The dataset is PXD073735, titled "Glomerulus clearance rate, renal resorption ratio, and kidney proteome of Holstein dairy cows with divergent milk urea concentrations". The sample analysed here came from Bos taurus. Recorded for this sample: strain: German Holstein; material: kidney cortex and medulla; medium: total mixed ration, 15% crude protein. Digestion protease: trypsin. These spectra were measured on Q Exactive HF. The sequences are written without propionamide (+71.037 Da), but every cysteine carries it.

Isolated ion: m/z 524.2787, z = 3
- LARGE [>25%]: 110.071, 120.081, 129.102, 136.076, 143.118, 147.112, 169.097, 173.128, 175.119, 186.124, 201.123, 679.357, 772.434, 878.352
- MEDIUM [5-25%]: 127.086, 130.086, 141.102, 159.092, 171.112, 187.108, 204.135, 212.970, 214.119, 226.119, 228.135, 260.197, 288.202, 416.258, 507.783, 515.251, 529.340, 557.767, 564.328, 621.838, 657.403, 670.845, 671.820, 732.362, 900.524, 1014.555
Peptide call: NVDDLNKDQLQLR
Certainty: 99%
Molecular formula: C65H111N21O24
Calculated monoisotopic mass: 1569.8111 Da
Precursor mass error: +2.0 ppm
Share of listed intensity explained: 39%
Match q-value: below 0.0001
From protein: Nesprin-2 (SYNE2, F1MF78)
Protein positions: 355-367
Observed mass: 1569.814 Da
Assigned peaks: y1+ +R (175.119) | y2+ +L (288.202) | y3+ +Q (416.258) | y4+ +L (529.340) | y5+ +Q (657.403) | y6+ +D (772.434) | y7+ +K (900.524) | y8+ +N (1014.555) | y8++ (507.783) | y9++ +L (564.328) | y10++ +D (621.838) | y11++ +D (679.357) | b2+ +NV (214.119) | y11-NH3++ (670.845) | a2+ (186.124)